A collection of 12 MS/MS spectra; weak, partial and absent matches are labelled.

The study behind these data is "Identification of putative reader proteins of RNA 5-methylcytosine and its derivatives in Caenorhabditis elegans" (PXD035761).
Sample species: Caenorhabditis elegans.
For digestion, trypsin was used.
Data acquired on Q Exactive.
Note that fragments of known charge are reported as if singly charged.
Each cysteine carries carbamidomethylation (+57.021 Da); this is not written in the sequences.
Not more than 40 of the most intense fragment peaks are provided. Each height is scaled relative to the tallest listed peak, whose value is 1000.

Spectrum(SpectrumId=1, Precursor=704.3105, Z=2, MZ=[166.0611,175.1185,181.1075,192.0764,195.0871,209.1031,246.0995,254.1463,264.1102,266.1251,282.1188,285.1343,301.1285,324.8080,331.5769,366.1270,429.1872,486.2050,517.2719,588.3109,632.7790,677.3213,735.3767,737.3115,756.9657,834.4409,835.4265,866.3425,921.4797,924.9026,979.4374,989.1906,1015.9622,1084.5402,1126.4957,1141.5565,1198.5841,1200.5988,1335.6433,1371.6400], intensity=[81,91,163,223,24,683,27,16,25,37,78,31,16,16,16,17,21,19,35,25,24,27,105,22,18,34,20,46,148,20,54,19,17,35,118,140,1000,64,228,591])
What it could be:
#1 GSHFIELCCQ[+0.9840]R: 85%
Peaks accounted for:
- y8, 1126.4957
- y1, 175.1185
- b3, 282.1188
- y7, 979.4374
- y6, 866.3425
- b3-H2O, 264.1102
- y5, 737.3115
- b4, 429.1872

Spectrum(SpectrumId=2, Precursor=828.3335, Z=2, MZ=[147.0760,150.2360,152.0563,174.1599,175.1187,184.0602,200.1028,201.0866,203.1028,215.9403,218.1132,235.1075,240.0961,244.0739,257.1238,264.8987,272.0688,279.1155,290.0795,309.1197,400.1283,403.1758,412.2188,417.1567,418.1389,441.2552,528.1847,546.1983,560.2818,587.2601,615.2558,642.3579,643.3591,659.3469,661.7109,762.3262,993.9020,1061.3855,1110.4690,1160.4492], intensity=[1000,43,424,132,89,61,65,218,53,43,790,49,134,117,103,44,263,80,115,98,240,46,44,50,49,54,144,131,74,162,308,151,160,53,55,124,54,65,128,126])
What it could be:
#1 ECQQPSCGGGVFMAQ: 99%
Peaks accounted for:
- y1, 147.0760
- y2, 218.1132
- b2-H2O, 272.0688
- b3-H2O, 400.1283
- y2-NH3, 201.0866
- b4-H2O, 528.1847
- b4, 546.1983
- y11, 1110.4690
- b11, 1160.4492
- b2, 290.0795
- int QQ, 257.1238
- int FM, 279.1155
- b10, 1061.3855
- y2-H2O, 200.1028
- int CQQ, 417.1567
- b3, 418.1389

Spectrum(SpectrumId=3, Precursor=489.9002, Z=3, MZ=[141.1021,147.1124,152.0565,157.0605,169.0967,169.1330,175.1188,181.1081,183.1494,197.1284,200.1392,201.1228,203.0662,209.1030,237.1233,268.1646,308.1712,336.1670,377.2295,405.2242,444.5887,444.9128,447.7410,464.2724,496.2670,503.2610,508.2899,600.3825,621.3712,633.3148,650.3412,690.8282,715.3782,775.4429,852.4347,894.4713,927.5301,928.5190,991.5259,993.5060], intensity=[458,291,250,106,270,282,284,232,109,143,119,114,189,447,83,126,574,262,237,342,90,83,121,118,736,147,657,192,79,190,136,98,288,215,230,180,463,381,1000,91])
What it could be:
#1 SN[+0.9840]GENLHYYTLR: 80%
Peaks accounted for:
- y5, 715.3782
- y1, 175.1188
- y6, 852.4347
- y10²⁺, 633.3148
- b2, 203.0662
- y11²⁺, 690.8282

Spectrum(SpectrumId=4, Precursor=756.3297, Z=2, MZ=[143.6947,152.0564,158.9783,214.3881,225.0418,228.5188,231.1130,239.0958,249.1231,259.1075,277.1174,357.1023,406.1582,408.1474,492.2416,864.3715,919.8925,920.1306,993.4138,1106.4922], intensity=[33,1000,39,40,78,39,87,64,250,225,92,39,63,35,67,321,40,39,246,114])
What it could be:
#1 EFELEQEN[+0.9840]TESR: 70%
#2 EFELEQ[+0.9840]ENTESR: 20%
Peaks accounted for (first sequence):
- y7, 864.3715
- a2, 249.1231
- y8, 993.4138
- b2-H2O, 259.1075
- y9, 1106.4922
- b2, 277.1174
- y4, 492.2416
- b3, 406.1582

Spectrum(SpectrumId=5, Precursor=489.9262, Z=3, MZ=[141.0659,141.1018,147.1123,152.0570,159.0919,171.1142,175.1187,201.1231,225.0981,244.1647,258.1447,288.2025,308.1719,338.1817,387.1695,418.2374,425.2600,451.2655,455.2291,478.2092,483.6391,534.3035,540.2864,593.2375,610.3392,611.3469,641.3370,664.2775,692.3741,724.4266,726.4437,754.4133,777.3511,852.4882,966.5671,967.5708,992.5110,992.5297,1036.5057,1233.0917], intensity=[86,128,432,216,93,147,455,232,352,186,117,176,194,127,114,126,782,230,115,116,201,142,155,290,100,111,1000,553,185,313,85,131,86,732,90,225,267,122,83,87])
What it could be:
#1 HSIITCITDHIR selected as M+2: 99%
Peaks accounted for:
- y5, 641.3370
- y3, 425.2600
- y1, 175.1187
- b2, 225.0981
- b4, 451.2655
- y2, 288.2025
- y4, 540.2864
- b5-H2O, 534.3035
- y6, 754.4133
- b3, 338.1817

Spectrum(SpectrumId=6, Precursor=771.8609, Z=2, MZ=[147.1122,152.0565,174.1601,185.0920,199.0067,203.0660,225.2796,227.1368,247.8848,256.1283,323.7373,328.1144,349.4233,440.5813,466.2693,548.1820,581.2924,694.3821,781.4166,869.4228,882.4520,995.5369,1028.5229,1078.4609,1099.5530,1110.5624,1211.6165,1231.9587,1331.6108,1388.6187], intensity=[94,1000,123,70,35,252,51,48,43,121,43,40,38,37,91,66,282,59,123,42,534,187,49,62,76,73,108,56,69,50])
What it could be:
#1 SDETDLTSLN[+0.9840]GYVK: 98%
Peaks accounted for:
- y8, 882.4520
- y5, 581.2924
- b2, 203.0660
- y9, 995.5369
- y7, 781.4166
- y11, 1211.6165
- y1, 147.1122
- y4, 466.2693
- y10, 1110.5624
- b5, 548.1820
- y6, 694.3821

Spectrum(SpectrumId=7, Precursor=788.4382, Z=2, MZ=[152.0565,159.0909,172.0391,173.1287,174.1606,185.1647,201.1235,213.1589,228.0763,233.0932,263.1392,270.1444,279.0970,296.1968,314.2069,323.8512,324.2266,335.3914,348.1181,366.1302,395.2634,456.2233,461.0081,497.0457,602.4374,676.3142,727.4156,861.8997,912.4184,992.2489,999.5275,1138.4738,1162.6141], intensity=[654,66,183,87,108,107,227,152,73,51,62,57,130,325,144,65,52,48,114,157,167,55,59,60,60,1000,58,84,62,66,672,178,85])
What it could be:
#1 VLTVYPLIPSTEDK selected as M+1: 90%
Peaks accounted for:
- y6, 676.3142
- y9, 999.5275
- b3-H2O, 296.1968
- int TV, 201.1235
- b4-H2O, 395.2634
- b2, 213.1589
- b3, 314.2069
- a2, 185.1647
- int TV-CO, 173.1287
- y10, 1162.6141
- int VY, 263.1392
- int PLI, 324.2266

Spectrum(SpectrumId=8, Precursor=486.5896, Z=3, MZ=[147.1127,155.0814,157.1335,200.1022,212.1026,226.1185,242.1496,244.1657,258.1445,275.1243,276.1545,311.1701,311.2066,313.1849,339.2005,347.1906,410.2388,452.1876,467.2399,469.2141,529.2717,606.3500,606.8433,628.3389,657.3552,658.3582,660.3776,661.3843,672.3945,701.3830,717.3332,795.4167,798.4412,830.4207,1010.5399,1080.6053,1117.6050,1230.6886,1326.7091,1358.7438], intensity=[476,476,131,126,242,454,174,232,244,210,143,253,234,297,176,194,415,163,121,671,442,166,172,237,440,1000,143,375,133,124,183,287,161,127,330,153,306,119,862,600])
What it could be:
#1 MN[+0.9840]GRTVGIVGNNPK: 90%
Peaks accounted for:
- y13, 1326.7091
- y1, 147.1127
- y5, 529.2717
- int TVG, 258.1445
- y6, 628.3389
- y2, 244.1657
- b7, 717.3332
- y12²⁺, 606.3500
- y8, 798.4412
- b8, 830.4207

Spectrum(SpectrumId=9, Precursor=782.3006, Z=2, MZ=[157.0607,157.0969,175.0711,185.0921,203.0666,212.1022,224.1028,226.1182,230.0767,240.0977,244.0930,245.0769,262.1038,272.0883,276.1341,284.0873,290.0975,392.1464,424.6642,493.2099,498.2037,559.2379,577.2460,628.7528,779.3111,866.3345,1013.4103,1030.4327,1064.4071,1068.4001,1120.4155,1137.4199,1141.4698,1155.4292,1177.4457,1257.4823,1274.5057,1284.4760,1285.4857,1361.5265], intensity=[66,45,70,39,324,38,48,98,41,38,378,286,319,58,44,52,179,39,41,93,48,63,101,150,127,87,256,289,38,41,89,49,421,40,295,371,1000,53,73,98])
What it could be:
#1 SDSPGGGGGGHSDSFQD: 99%
Peaks accounted for:
- y14, 1274.5057
- y2-H2O, 244.0930
- y14-NH3, 1257.4823
- b2, 203.0666
- y2, 262.1038
- y13, 1177.4457
- y2-NH3, 245.0769
- b3, 290.0975
- y14-H2O²⁺, 628.7528
- y15, 1361.5265
- y12, 1120.4155
- b11, 866.3345
- b15-H2O iso1, 1285.4857
- a2, 175.0711
- b3-H2O, 272.0883
- b15-H2O, 1284.4760
- b14-H2O, 1137.4199
- int SP-CO, 157.0969
- int FQ, 276.1341
- b13, 1068.4001
- b11-H2O²⁺, 424.6642
- b14, 1155.4292
- int SP, 185.0921
- y3-NH3, 392.1464
- int PGG, 212.1022

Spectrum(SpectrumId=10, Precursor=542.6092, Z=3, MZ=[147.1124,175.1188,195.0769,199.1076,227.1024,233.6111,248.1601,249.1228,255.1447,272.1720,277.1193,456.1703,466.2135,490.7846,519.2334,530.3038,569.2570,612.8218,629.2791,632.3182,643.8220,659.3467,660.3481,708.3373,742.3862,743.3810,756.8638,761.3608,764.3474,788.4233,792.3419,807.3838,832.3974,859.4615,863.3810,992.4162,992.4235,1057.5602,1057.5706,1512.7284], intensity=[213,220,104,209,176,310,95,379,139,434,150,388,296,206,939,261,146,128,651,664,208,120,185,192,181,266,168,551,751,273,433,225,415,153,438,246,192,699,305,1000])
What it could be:
#1 LPENDPTADELRQK: 99%
Peaks accounted for:
- y13, 1512.7284
- y9, 1057.5602
- int PEND, 456.1703
- y6, 788.4233
- y1, 147.1124
- y11²⁺, 643.8220
- y12²⁺, 708.3373
- y13²⁺, 756.8638
- y7, 859.4615
- b5, 569.2570

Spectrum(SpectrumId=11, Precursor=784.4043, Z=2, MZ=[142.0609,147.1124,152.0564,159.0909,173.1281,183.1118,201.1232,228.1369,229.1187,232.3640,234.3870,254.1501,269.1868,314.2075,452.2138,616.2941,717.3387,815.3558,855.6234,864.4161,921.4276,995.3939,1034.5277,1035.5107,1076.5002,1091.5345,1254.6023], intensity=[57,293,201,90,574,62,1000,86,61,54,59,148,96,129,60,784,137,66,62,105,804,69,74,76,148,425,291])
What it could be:
#1 SLLYGLGFTPDEQK: 99%
Peaks accounted for:
- b2, 201.1232
- y8, 921.4276
- y5, 616.2941
- a2, 173.1281
- y10, 1091.5345
- y1, 147.1124
- y11, 1254.6023
- y6, 717.3387
- b3, 314.2075
- y7, 864.4161
- y9, 1034.5277
- b2-H2O, 183.1118
- y8-H2O²⁺, 452.2138

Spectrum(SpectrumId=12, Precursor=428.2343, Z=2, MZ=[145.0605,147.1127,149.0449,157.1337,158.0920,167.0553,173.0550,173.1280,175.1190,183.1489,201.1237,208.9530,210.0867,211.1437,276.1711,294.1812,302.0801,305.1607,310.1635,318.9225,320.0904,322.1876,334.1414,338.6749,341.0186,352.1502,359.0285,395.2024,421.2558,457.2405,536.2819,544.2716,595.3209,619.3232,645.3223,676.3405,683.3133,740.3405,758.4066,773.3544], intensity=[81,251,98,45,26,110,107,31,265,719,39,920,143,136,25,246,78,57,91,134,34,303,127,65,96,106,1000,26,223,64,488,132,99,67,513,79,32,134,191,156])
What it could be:
#1 PITSYFK: 99%
Peaks accounted for:
- a2, 183.1489
- y5, 645.3223
- y1, 147.1127
- y2, 294.1812
- y6, 758.4066
- b2, 211.1437
- y4, 544.2716
- int TSY-H2O, 334.1414
- int TSY, 352.1502
- y3, 457.2405
- y2-H2O, 276.1711